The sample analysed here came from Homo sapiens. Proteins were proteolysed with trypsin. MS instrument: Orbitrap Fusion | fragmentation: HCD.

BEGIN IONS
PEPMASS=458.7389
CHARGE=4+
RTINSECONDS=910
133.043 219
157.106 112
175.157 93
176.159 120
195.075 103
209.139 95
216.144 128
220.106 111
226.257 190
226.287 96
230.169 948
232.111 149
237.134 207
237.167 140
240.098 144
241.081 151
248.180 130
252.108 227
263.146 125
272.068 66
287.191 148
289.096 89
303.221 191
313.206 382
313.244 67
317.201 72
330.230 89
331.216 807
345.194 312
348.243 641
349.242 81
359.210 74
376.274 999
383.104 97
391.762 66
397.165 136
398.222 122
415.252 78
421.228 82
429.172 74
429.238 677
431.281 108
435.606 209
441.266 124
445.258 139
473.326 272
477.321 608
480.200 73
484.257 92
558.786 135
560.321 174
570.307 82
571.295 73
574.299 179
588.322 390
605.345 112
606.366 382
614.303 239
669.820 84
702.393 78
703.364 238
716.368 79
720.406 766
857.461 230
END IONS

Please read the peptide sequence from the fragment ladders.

Precursor: m/z 458.7389; charge: 4+; neutral mass: 1830.926 Da.

y ladder from the C-terminus, baseline water + proton = 19.018:
y1 376.274: +357.256 = K(+229.16)
y2 477.321: +101.047 = T
y3 606.366: +129.045 = E
y4 720.406: +114.040 = N
y5 857.461: +137.055 = H
Gap from the last y ion to MH+: 974.47 = a gap (residues unknown)

b fragments, read from the N-terminus, starting with one proton (1.007):
b1 331.216: +330.209 = T with the terminal +229.16
b3 588.322: +257.106 = a gap that fits A + W, or E + Q (order open)
b4 716.368: +128.046 = Q

Given the precursor mass, the b ion at 716.368 and the y ion at 857.461 break bonds that are 259.11 apart: a gap that fits C(+57.02) + V, or M + Q (order open)

From these steps alone: (tmt)-T<gap 257.106>Q<gap 259.11>HNETK(tmt).

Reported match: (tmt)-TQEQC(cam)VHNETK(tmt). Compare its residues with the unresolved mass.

Gap 257.106 -> QE (257.101)
Gap 259.11 -> C(cam)V (259.099)
Peptide mass: 1830.930 Da (calculated).

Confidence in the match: 0.99
Peak labels: y1 (376.274) | y2 (477.321) | y3 (606.366) | y4 (720.406) | y5 (857.461) | y5++ (429.238) | y7++ (558.786) | b1 (331.216) | b3 (588.322) | b4 (716.368) | y4-H2O (702.393) | y8-NH3++ (614.303) | b2-H2O (441.266) | b3-H2O (570.307) | b3-NH3 (571.295) | a1 (303.221) | a2 (431.281) | a3 (560.321) | int VH-CO (209.139) | int VH (237.134) | int HN (252.108) | int QC(cam) (289.096) | int C(cam)VH (397.165) | imm. C(cam) (133.043) | tag ion (230.169)